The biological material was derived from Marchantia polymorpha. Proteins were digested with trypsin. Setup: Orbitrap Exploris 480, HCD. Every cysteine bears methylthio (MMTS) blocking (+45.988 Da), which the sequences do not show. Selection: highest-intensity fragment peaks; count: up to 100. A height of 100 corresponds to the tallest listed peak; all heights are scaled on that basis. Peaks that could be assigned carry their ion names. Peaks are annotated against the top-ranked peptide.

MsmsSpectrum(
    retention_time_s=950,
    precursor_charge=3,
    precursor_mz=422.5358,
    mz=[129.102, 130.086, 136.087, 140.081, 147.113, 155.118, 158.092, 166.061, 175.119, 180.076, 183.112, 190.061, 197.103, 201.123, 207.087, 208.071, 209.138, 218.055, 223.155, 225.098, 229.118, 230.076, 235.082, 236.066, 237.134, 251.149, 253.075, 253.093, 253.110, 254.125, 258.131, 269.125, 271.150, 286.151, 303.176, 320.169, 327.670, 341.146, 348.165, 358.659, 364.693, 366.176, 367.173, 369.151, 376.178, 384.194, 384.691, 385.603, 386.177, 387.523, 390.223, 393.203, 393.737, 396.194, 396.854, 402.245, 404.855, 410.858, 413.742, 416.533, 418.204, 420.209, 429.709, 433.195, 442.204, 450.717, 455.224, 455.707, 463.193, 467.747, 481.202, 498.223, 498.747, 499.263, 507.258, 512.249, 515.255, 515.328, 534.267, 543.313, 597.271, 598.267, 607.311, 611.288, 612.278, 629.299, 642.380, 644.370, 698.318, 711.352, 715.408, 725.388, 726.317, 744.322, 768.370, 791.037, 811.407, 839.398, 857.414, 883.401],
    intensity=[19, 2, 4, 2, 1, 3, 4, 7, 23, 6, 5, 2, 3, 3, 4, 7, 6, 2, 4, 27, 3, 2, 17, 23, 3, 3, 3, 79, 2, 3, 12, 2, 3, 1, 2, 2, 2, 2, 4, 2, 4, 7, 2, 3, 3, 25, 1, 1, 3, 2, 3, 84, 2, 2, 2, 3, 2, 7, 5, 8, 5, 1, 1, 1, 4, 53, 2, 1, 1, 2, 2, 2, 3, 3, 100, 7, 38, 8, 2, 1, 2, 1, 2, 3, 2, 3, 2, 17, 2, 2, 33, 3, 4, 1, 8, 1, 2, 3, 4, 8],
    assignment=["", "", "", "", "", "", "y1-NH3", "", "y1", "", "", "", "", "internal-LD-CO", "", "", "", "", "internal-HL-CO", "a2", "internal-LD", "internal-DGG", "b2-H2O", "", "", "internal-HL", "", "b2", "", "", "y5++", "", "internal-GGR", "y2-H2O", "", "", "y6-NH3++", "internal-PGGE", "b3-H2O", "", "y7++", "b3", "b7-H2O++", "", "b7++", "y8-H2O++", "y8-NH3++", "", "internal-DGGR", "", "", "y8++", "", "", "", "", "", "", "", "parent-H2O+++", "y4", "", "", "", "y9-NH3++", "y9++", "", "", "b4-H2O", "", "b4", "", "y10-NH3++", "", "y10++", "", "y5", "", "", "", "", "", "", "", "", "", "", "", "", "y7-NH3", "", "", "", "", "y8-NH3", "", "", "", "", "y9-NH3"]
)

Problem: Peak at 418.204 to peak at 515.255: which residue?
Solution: The residue mass of proline (P) is 97.053, which matches the gap of 97.051.

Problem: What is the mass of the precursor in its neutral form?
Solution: M = (m/z − 1.00728) × 3 = 1264.586 Da.

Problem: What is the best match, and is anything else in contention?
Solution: DHLDGGRPGGER
Reliability: secure
Likely co-fragmented peptide: KAELVQR (2+, m/z 422.25): y2 303.176, y3 402.245, y4 515.328, y5 644.370, y6 715.408